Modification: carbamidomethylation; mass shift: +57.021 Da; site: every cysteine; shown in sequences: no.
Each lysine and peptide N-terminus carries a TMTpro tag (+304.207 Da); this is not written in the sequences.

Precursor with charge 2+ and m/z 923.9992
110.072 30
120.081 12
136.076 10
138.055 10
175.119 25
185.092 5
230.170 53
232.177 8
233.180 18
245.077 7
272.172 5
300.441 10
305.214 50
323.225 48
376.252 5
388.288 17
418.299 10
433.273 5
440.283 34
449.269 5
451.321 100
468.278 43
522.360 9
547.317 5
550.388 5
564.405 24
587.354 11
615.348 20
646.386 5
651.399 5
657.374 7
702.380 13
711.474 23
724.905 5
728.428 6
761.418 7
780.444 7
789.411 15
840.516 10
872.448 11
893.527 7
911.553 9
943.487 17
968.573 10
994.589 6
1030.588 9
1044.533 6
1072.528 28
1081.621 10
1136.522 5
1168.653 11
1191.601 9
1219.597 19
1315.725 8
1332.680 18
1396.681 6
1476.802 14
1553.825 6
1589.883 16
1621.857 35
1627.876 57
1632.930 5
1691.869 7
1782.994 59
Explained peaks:
451.321 y1
305.214 tag ion
468.278 b1
440.283 a1
1072.528 b7-CH4SO
564.405 y2
711.474 y3
615.348 b2
1219.597 b8-CH4SO
1332.680 b9-CH4SO
943.487 b6-CH4SO
789.411 b4
702.380 b3
120.081 immonium F
587.354 a2
1168.653 y8-CH4SO
872.448 b5-CH4SO
136.076 immonium Y
1081.621 y7-CH4SO
840.516 y4
911.553 y5
1315.725 y9-CH4SO
761.418 a4
994.589 y6-CH4SO
1396.681 b9
1136.522 b7
Matches:
* YFSSM[Oxidation]AEFLK, probability 99%
Modifications: oxidation on M5 | Intensity explained: 48% | Protein: U4/U6 small nuclear ribonucleoprotein Prp31 (PRPF31, Q8WWY3) | Taxon: Homo sapiens | Residues the ladder does not order: none

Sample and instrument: This one is from Homo sapiens. Heart tissue reduced/alkylated (TCEP, chloroacetamide), SP3 Lys-C/trypsin digestion, TiO2 then Fe-NTA phosphopeptide enrichment, TMTpro labelling, high-pH reversed-phase fractionation into 12 fractions, nanoLC C18 on Q Exactive HF-X, DDA top15 HCD. For digestion, trypsin was used. Spectra from Q Exactive HF-X. The peak lists were processed by MaxQuant, which moves fragments of known charge to their 1+ m/z.